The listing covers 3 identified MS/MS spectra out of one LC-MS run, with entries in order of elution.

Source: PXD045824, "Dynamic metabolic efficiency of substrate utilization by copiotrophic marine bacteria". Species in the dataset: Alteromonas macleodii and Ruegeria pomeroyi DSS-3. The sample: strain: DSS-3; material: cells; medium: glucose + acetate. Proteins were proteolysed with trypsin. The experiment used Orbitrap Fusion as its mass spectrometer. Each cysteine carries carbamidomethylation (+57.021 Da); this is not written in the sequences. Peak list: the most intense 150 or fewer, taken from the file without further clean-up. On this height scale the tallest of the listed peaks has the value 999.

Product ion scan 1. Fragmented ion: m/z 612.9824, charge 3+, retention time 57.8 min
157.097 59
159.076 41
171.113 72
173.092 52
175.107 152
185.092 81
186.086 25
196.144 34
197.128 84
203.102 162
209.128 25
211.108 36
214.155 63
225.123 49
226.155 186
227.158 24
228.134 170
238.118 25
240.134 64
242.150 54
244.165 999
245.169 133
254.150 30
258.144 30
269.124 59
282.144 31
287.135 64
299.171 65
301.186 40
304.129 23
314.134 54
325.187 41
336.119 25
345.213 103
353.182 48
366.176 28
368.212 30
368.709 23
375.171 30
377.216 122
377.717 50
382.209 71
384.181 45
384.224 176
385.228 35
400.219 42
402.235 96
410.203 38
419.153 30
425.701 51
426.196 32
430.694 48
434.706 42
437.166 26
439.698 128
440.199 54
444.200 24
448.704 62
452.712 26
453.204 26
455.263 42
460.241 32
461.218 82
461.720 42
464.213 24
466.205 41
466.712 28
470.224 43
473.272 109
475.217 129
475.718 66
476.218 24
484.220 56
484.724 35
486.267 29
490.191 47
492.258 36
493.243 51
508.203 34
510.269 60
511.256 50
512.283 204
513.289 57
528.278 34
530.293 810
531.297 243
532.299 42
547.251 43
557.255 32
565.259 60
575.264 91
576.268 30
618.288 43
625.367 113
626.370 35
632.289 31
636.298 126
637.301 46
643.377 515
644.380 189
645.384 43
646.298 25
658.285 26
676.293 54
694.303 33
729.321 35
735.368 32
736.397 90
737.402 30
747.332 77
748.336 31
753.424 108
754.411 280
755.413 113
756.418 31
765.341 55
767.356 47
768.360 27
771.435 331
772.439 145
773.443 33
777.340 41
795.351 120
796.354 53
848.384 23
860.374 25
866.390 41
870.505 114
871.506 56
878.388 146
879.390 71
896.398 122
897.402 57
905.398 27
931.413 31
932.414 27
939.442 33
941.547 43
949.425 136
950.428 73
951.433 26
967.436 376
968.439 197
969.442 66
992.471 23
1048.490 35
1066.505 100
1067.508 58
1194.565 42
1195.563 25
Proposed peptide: TTEKDGYTAVQLGAGTPK
Probability correct: 99%
Peak identities: 244.165 = y(2); 345.213 = y(3); 402.235 = y(4); 473.272 = y(5); 530.293 = y(6); 643.377 = y(7); 771.435 = y(8); 870.505 = y(9); 941.547 = y(10); 203.102 = b(2); 460.241 = b(4); 575.264 = b(5); 632.289 = b(6); 795.351 = b(7); 896.398 = b(8); 448.704 = b(8)^2; 967.436 = b(9); 484.220 = b(9)^2; 1066.505 = b(10); 1194.565 = b(11); 226.155 = y(2)-H2O; 384.224 = y(4)-H2O; 455.263 = y(5)-H2O; 228.134 = y(5)-H2O^2; 512.283 = y(6)-H2O; 625.367 = y(7)-H2O; 753.424 = y(8)-H2O; 754.411 = y(8)-NH3; 377.216 = y(8)-H2O^2; 185.092 = b(2)-H2O; 314.134 = b(3)-H2O; 557.255 = b(5)-H2O; 777.340 = b(7)-H2O; 878.388 = b(8)-H2O; 439.698 = b(8)-H2O^2; 949.425 = b(9)-H2O; 475.217 = b(9)-H2O^2; 1048.490 = b(10)-H2O; 175.107 = a(2); 767.356 = a(7); 939.442 = a(9); 159.076 = internal GT; 171.113 = internal AV; 173.092 = internal TA; 186.086 = internal GAG; 214.155 = internal QL-CO; 240.134 = internal EK-H2O; 242.150 = internal QL; 258.144 = internal EK; 287.135 = internal GAGT; 299.171 = internal AVQ; 336.119 = internal DGY; 400.219 = internal TAVQ; 437.166 = internal DGYT; 464.213 = internal KDGY; 227.158 = y(2)-H2O M+1; 245.169 = y(2) M+1; 377.717 = y(8)-H2O^2 M+1; 385.228 = y(4)-H2O M+1; 440.199 = b(8)-H2O^2 M+1; 475.718 = b(9)-H2O^2 M+1; 476.218 = b(9)-H2O^2 M+2; 484.724 = b(9)^2 M+1; 513.289 = y(6)-H2O M+1; 531.297 = y(6) M+1; 532.299 = y(6) M+2; 576.268 = b(5) M+1; 626.370 = y(7)-H2O M+1; 644.380 = y(7) M+1; 645.384 = y(7) M+2; 755.413 = y(8)-NH3 M+1; 756.418 = y(8)-NH3 M+2; 768.360 = a(7) M+1; 772.439 = y(8) M+1; 773.443 = y(8) M+2; 796.354 = b(7) M+1; 871.506 = y(9) M+1; 879.390 = b(8)-H2O M+1; 897.402 = b(8) M+1; 950.428 = b(9)-H2O M+1; 951.433 = b(9)-H2O M+2; 968.439 = b(9) M+1; 969.442 = b(9) M+2; 1067.508 = b(10) M+1; 1195.563 = b(11) M+1

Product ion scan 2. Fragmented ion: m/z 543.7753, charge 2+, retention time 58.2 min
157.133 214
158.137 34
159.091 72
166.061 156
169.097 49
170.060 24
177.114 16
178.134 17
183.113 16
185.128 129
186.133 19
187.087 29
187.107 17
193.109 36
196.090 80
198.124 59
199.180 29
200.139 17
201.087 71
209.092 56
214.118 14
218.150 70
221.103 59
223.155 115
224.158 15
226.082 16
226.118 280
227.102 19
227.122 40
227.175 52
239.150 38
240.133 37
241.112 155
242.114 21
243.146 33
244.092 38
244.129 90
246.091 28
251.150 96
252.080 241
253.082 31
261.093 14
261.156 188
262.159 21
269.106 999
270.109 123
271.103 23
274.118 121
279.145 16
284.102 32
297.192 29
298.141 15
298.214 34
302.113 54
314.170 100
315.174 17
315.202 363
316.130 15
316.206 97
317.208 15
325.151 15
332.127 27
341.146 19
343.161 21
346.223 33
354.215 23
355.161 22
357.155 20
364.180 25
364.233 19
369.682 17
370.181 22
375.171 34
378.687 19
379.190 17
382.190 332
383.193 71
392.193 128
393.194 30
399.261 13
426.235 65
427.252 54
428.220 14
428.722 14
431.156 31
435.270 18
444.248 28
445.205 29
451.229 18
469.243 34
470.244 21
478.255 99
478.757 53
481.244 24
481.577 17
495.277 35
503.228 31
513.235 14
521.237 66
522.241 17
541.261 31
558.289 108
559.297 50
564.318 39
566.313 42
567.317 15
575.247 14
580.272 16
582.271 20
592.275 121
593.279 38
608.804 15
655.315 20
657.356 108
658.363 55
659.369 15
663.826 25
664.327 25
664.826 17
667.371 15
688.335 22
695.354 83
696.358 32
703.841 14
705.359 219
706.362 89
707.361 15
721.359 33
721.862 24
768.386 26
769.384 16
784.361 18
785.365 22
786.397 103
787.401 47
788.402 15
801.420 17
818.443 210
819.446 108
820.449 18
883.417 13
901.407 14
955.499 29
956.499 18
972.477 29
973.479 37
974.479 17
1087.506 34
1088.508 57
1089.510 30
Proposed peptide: MHILAEMNK
Probability correct: 99%
Peak identities: 261.156 = y(2); 392.193 = y(3); 521.237 = y(4); 592.275 = y(5); 705.359 = y(6); 818.443 = y(7); 955.499 = y(8); 478.255 = y(8)^2; 269.106 = b(2); 382.190 = b(3); 495.277 = b(4); 566.313 = b(5); 695.354 = b(6); 243.146 = y(2)-H2O; 244.129 = y(2)-NH3; 375.171 = y(3)-NH3; 503.228 = y(4)-H2O; 575.247 = y(5)-NH3; 688.335 = y(6)-NH3; 801.420 = y(7)-NH3; 364.180 = b(3)-H2O; 241.112 = a(2); 199.180 = internal IL-CO; 201.087 = internal AE; 223.155 = internal HI-CO; 227.175 = internal IL; 246.091 = internal MN; 251.150 = internal HI; 298.214 = internal ILA; 314.170 = internal LAE; 332.127 = internal AEM; 364.233 = internal HIL; 427.252 = internal ILAE; 435.270 = internal HILA; 224.158 = internal HI-CO M+1; 242.114 = a(2) M+1; 262.159 = y(2) M+1; 270.109 = b(2) M+1; 315.174 = internal LAE M+1; 383.193 = b(3) M+1; 393.194 = y(3) M+1; 478.757 = y(8)^2 M+1; 522.241 = y(4) M+1; 567.317 = b(5) M+1; 593.279 = y(5) M+1; 696.358 = b(6) M+1; 706.362 = y(6) M+1; 707.361 = y(6) M+2; 819.446 = y(7) M+1; 820.449 = y(7) M+2; 956.499 = y(8) M+1
Probably mixed in: LAPQKDWEVNEPAK, 3+, precursor 542.28. Ions: 185.128 = b(2); 218.150 = y(2); 315.202 = y(3); 444.248 = y(4); 558.289 = y(5); 657.356 = y(6); 786.397 = y(7); 972.477 = y(8); 1087.506 = y(9)

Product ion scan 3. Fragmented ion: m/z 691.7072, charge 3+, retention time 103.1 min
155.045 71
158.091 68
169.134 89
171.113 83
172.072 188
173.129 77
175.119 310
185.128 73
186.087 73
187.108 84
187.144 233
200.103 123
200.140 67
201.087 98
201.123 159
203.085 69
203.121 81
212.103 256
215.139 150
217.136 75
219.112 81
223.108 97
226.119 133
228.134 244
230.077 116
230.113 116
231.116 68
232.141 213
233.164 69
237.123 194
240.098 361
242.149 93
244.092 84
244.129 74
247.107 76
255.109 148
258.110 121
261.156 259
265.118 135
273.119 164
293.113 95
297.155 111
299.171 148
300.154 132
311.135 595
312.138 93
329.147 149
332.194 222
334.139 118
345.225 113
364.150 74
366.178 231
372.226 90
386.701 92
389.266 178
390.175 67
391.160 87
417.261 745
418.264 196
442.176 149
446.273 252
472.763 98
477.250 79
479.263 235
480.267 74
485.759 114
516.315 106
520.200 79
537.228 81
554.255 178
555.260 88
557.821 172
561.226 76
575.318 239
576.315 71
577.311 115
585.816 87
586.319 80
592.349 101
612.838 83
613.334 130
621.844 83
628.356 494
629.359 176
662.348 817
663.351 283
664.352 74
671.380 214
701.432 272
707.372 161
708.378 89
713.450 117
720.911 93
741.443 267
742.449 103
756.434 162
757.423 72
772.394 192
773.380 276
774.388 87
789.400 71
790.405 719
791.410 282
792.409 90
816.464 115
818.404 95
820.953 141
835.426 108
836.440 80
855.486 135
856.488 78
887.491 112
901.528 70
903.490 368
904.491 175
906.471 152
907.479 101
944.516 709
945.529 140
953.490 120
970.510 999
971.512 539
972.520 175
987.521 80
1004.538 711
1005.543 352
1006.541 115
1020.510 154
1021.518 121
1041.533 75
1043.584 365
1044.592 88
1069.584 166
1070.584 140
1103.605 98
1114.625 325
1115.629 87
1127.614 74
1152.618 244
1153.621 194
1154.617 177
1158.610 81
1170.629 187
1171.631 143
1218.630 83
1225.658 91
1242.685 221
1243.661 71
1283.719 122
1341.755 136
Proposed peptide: RFLPNLNDVTLQSETLGR
Probability correct: 99%
Peak identities: 175.119 = y(1); 232.141 = y(2); 345.225 = y(3); 446.273 = y(4); 575.318 = y(5); 662.348 = y(6); 790.405 = y(7); 903.490 = y(8); 1004.538 = y(9); 1103.605 = y(10); 1218.630 = y(11); 417.261 = b(3); 628.356 = b(5); 741.443 = b(6); 855.486 = b(7); 970.510 = b(8); 485.759 = b(8)^2; 1069.584 = b(9); 1170.629 = b(10); 585.816 = b(10)^2; 1283.719 = b(11); 158.091 = y(1)-NH3; 772.394 = y(7)-H2O; 773.380 = y(7)-NH3; 386.701 = y(7)-H2O^2; 987.521 = y(9)-NH3; 953.490 = b(8)-NH3; 477.250 = b(8)-NH3^2; 1152.618 = b(10)-H2O; 389.266 = a(3); 713.450 = a(6); 171.113 = internal LG; 173.129 = internal VT-CO; 187.144 = internal TL-CO; 200.140 = internal NL-CO; 201.123 = internal VT; 212.103 = internal PN; 215.139 = internal TL; 228.134 = internal NL; 230.077 = internal ND; 242.149 = internal LQ; 554.255 = internal PNLND; 418.264 = b(3) M+1; 555.260 = internal PNLND M+1; 586.319 = b(10)^2 M+1; 629.359 = b(5) M+1; 663.351 = y(6) M+1; 664.352 = y(6) M+2; 742.449 = b(6) M+1; 774.388 = y(7)-NH3 M+1; 791.410 = y(7) M+1; 792.409 = y(7) M+2; 856.488 = b(7) M+1; 904.491 = y(8) M+1; 971.512 = b(8) M+1; 972.520 = b(8) M+2; 1005.543 = y(9) M+1; 1006.541 = y(9) M+2; 1070.584 = b(9) M+1; 1153.621 = b(10)-H2O M+1; 1154.617 = b(10)-H2O M+2; 1171.631 = b(10) M+1
Probably mixed in: EQAMLSYTQNAQDLFANK, 3+, precursor 691.33. Ions: 258.110 = b(2); 261.156 = y(2); 329.147 = b(3); 332.194 = y(3); 479.263 = y(4); 592.349 = y(5); 707.372 = y(6); 906.471 = y(8); 1020.510 = y(9)